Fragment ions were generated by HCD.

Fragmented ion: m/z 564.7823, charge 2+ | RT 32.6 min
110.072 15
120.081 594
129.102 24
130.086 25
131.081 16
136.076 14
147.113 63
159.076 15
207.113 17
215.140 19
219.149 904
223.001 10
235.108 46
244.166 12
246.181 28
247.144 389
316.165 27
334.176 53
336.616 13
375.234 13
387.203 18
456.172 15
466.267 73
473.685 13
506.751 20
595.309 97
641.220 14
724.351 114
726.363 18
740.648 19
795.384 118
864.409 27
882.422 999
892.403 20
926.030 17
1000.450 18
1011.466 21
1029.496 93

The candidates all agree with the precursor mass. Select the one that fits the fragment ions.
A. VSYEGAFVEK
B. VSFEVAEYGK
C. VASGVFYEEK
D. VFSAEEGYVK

Answer: D, VFSAEEGYVK.

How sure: firm
Assignments:
m/z 120.08: imm(F)
m/z 129.10: y1-H2O
m/z 130.09: y1-NH3
m/z 131.08: SA-CO internal
m/z 136.08: imm(Y)
m/z 147.11: y1
m/z 159.08: SA internal
m/z 207.11: FS-CO internal
m/z 219.15: a2
m/z 235.11: FS internal
m/z 246.18: y2
m/z 247.14: b2
m/z 316.17: b3-H2O
m/z 334.18: b3
m/z 387.20: b4-H2O
m/z 466.27: y4
m/z 595.31: y5
m/z 724.35: y6
m/z 795.38: y7
m/z 864.41: y8-H2O
m/z 882.42: y8
m/z 1029.50: y9